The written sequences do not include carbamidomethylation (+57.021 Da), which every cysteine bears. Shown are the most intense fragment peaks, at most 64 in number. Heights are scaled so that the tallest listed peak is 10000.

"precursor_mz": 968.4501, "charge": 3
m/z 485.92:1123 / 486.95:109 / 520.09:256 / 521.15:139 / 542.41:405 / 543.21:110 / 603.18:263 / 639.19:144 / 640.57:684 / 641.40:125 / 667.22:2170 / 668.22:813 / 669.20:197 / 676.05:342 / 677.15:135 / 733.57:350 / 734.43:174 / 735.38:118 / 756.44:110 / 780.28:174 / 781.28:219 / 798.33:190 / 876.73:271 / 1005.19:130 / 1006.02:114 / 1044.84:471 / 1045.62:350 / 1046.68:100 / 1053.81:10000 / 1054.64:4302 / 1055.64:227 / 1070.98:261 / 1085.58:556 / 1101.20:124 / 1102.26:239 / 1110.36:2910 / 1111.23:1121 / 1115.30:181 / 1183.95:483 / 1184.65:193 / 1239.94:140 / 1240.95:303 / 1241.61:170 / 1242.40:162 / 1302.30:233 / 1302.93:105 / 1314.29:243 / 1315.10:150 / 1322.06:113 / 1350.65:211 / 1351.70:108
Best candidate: EM(ox)M(ox)NFLPSNNLDDAPVLPTNDRPDR
Conf.: 99%
PTMs: oxidation on M2 and oxidation on M3
Mass error: +2.0 ppm
Intensity explained: 55%
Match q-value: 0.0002
Protein match: Propionyl-CoA carboxylase beta chain (B9G79_00430, A0A1Z3N3T2)
Species: Bdellovibrio bacteriovorus
Fragment ions: y8^2+ = 485.92, y9^2+ = 542.41, y11^2+ = 640.57, y12 = 1350.65, y12^2+ = 676.05, y13^2+ = 733.57, y19^2+ = 1053.81, y20^2+ = 1110.36, y21^2+ = 1183.95, y22^2+ = 1240.95, y23^2+ = 1314.29, y23^3+ = 876.73, b4-H2O = 520.09, b6-NH3 = 781.28, y12 iso1 = 1351.70

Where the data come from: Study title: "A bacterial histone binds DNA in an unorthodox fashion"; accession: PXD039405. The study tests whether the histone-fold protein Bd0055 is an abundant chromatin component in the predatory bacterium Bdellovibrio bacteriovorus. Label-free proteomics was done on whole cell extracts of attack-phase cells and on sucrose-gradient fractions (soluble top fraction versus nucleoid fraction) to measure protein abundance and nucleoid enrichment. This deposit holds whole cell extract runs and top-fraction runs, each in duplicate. The sample was digested using trypsin. These are CID spectra. The fragment scans are low resolution (about ±0.5 m/z).